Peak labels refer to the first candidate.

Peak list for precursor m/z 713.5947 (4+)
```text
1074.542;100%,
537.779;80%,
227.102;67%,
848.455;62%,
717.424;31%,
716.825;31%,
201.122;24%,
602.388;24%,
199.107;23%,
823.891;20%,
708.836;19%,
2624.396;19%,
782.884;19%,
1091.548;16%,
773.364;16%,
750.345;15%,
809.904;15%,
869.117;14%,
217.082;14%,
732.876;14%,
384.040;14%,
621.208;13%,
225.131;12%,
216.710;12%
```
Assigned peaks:
602.39: y6
848.46: y8
1074.54: y10
537.78: y10^2
716.83: b12^2
773.36: b13^2
823.89: b14^2
199.11: internal PE-CO
201.12: internal VT
227.10: internal PE
Best candidate: YKEHSPDLVTM[Oxidation]DITMPEMDGITALK
Assignment confidence: 90%
Modified residues: oxidation on M11 | Calculated monoisotopic mass: 2850.3490 Da | Precursor mass error: +0.3 ppm | Protein's organism: Bacillus subtilis | Order taken from the database: Y1-D12, P16-E17, M18-D19, G20-K25

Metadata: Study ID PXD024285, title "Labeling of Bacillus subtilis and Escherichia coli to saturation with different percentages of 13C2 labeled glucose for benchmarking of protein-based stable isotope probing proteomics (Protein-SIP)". The study's record names Escherichia coli and Bacillus subtilis subsp. subtilis 6051-HGW. Recorded for this sample: strain: ATCC 6051; material: cells; medium: Bacillus minimal medium with glucose; treatment: glucose-2-13C labeling; dose: 0% 13C2 glucose (natural abundance). Peptides were generated by digestion with trypsin. Fragmentation by HCD; spectra measured on Q Exactive Plus.